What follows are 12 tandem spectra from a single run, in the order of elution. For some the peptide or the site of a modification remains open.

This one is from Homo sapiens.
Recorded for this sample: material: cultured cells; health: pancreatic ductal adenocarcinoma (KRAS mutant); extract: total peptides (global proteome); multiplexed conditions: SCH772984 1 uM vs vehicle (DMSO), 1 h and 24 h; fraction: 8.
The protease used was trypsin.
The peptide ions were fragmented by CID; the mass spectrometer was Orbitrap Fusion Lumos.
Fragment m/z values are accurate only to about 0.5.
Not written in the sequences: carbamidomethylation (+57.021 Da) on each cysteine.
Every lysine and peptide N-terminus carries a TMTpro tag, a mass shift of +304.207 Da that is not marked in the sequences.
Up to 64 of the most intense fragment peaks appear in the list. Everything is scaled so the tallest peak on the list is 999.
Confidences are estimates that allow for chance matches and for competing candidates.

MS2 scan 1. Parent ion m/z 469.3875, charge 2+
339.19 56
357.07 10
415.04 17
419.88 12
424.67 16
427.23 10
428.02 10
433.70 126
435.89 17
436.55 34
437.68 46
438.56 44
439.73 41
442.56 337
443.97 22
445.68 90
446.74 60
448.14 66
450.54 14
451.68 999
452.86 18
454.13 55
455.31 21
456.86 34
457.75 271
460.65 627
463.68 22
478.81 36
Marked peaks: none
Best match: none found

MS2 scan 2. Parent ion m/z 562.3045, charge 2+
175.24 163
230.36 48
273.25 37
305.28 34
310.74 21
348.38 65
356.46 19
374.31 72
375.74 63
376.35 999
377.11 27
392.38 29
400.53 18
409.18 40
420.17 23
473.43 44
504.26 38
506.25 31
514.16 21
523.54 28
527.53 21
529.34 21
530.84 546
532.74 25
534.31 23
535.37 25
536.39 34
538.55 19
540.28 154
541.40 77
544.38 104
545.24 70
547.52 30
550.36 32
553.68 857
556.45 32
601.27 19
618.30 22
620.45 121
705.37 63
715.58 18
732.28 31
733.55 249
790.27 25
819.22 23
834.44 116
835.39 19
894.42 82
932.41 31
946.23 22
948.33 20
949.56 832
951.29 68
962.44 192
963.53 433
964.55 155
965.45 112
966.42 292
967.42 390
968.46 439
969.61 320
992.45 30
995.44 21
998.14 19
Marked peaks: y_1+ +R (175.24), b_1+ +S (392.38), b_2+ +N (506.25), b_3+ +N (620.45), b_4+ +L (733.55), b_5+ +T (834.44), b_6+ +D (949.56), y_2-NH3+ (273.25), y_3-NH3+ (374.31), precursor-H2O++ (553.68), b_5+ iso1 (835.39)
Best match: SNNLTDR
Conf.: 85%
Competing matches: none found

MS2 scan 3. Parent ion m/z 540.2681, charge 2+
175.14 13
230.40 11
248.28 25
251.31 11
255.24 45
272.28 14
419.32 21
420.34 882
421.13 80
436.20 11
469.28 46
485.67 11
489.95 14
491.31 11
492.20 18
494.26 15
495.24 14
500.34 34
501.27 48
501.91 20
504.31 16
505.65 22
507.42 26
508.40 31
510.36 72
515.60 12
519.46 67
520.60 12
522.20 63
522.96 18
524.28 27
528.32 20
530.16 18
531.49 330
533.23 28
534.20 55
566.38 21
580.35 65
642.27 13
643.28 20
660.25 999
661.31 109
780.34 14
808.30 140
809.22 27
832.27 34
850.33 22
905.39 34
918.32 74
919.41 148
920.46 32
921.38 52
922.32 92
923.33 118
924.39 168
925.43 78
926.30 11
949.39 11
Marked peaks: none
Best match: no peptide assigned

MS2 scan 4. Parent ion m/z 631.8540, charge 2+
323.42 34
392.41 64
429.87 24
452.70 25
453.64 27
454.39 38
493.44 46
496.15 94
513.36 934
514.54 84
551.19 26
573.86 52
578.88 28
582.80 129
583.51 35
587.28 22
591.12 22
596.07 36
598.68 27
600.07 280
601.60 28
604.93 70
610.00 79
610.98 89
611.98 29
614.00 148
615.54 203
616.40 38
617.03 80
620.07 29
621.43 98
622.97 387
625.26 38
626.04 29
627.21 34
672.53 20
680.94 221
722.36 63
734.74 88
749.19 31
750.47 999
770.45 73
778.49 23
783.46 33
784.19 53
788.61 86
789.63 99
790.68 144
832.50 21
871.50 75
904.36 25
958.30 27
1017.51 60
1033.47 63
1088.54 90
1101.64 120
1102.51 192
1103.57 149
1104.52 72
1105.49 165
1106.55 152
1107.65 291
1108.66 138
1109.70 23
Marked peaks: y_5+ (513.36), y_8+ +GAE (770.45), y_9+ +T (871.50), b_1+ +S (392.41), b_2+ +T (493.44), b_4+ +GA (621.43), b_5+ +E (750.47), b_8+ +PGL (1017.51), b_9+ +A (1088.54), precursor-H2O++ (622.97), y_5+ iso1 (514.54)
Best match: STGAEPGLAR
Conf.: 90%
Competing matches: none found

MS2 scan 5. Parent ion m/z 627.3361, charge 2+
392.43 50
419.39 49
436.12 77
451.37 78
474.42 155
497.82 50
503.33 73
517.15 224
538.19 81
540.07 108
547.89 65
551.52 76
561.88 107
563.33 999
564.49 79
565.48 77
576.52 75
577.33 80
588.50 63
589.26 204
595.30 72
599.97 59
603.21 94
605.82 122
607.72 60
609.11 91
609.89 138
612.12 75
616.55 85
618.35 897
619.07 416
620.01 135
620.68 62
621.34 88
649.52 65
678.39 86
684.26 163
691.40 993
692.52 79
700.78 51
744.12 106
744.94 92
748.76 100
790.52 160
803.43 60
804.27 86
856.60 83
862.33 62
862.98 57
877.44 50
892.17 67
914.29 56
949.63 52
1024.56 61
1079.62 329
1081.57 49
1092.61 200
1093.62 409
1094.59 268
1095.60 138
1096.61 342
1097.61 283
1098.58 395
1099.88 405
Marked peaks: y_5+ (563.33), y_6+ +D (678.39), b_3+ +GTI (576.52), b_4+ +D (691.40), b_5+ +V (790.52), b_6+ +S (877.44), b_8+ +SD (1079.62), precursor-H2O++ (618.35), y_5+ iso1 (564.49), b_4+ iso1 (692.52)
Best match: GTIDVSSDR
Conf.: 65%
Competing matches: none found

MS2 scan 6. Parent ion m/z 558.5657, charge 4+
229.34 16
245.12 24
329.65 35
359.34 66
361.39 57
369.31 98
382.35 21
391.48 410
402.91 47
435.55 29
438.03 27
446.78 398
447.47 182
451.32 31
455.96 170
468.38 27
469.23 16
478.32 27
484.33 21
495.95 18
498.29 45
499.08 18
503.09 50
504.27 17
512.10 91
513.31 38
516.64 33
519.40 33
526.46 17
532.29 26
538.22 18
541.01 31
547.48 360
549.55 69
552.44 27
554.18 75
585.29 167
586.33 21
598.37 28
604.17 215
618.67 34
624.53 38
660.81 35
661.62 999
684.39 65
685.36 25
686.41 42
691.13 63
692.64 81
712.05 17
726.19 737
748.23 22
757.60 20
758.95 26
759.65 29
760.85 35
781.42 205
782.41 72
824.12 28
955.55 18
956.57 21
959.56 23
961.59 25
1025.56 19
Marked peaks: none
Best match: unassigned

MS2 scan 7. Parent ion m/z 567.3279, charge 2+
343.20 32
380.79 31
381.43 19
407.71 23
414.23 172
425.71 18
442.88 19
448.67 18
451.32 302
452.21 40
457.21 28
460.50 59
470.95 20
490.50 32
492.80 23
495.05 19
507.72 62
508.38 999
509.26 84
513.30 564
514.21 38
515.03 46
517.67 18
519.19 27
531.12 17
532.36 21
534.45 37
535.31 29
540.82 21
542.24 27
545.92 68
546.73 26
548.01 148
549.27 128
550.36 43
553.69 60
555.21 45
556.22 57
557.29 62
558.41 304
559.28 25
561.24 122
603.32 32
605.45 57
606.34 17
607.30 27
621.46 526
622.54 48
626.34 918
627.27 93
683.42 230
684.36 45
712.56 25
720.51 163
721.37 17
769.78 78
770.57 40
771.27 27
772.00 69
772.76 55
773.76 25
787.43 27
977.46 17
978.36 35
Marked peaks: none
Best match: no peptide assigned

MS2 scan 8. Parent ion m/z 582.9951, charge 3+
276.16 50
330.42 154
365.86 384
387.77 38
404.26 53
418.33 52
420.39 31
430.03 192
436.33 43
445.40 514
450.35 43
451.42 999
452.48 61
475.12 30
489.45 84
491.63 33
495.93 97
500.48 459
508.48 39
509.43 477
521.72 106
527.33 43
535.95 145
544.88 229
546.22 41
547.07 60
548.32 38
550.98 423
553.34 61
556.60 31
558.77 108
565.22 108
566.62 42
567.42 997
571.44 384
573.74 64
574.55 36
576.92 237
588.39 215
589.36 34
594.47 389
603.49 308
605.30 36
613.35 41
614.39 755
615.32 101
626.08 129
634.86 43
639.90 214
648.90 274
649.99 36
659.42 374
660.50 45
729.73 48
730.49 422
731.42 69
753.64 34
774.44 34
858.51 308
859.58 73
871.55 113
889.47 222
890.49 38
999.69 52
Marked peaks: none
Best match: no confident match

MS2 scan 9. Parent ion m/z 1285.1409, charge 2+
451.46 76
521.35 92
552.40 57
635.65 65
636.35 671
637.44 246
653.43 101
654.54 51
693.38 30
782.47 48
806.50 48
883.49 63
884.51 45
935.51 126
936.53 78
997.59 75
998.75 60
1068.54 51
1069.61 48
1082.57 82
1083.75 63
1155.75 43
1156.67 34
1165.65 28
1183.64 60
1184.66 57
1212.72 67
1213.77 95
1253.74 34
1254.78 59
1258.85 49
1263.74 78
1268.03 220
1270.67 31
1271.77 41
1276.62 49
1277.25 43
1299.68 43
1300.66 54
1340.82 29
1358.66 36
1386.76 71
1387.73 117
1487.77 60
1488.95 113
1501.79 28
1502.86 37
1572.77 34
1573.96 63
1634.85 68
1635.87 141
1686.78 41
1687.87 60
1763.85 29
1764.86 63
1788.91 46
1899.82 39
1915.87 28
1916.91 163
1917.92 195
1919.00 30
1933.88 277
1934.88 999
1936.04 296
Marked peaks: y_1+ +K (451.46), y_2+ +T (552.40), y_3+ +T (653.43), y_4+ +E (782.47), y_5+ +T (883.49), y_6+ +N (997.59), y_7+ +A (1068.54), y_8+ +S (1155.75), y_9+ +G (1212.72), y_10+ +S (1299.68), y_11+ +S (1386.76), y_12+ +T (1487.77), y_13+ +F (1634.85), y_14+ +E (1763.85), y_16+ +GL (1933.88), b_2+ +SE (521.35), b_16+ (1915.87), y_3-NH3+ (636.35), y_16-NH3+ (1916.91), b_8-NH3+ (1165.65), y_3-NH3+ iso1 (637.44), y_3+ iso1 (654.54), y_5+ iso1 (884.51), y_6+ iso1 (998.75), y_8+ iso1 (1156.67), y_16-NH3+ iso1 (1917.92)
Best match: SENGLEFTSSGSANTETTK isolated at M+1
Conf.: 90%
Competing matches: none found

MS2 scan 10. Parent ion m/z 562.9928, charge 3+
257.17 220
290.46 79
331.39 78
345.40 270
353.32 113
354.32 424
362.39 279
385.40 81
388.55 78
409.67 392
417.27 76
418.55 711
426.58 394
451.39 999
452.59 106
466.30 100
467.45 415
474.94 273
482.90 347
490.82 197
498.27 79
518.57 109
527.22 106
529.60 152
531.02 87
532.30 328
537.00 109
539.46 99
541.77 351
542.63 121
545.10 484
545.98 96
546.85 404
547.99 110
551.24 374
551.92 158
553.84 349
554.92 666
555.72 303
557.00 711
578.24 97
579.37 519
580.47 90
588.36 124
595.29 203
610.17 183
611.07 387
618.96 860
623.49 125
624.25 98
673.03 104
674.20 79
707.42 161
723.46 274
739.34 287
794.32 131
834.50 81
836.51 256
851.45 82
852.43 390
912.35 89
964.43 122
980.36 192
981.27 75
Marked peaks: y_1+ +K (451.39), y_2+ +Q (579.37), y_2++ (290.46), y_3+ +Q (707.42), y_3++ (354.32), y_5++ +RT (482.90), b_3+ +TWM (723.46), b_5++ +RT (490.82), b_6++ +Q (554.92), b_7++ +Q (618.96), precursor-H2O+++ (557.00), y_1+ iso1 (452.59), y_2+ iso1 (580.47)
Best match: TWMRTQQK
Conf.: 25%
Competing matches: none found

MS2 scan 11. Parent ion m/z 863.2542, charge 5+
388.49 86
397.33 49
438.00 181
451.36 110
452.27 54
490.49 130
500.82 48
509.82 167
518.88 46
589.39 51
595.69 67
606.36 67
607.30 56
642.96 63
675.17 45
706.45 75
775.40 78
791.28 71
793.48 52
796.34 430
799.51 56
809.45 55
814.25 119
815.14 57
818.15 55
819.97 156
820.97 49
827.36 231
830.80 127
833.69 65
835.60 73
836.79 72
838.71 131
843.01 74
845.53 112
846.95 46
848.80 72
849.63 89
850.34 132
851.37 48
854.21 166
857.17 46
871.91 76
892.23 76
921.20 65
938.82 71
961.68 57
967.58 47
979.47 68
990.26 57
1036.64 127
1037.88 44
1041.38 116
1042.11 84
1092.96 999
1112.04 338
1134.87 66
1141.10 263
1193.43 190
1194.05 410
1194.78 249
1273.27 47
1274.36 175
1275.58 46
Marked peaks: none
Best match: none found

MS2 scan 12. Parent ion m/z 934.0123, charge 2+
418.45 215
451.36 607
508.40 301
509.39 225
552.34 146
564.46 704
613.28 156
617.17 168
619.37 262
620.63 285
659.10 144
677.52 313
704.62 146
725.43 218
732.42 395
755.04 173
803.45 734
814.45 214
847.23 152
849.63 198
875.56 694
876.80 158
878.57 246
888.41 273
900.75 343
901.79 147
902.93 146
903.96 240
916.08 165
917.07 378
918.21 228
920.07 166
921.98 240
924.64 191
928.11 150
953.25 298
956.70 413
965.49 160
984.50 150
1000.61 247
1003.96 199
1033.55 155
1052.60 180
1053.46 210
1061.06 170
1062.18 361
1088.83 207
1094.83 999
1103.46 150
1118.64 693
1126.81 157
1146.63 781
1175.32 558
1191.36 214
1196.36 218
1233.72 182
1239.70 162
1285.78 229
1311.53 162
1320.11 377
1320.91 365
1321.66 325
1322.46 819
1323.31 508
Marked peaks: none
Best match: no peptide assigned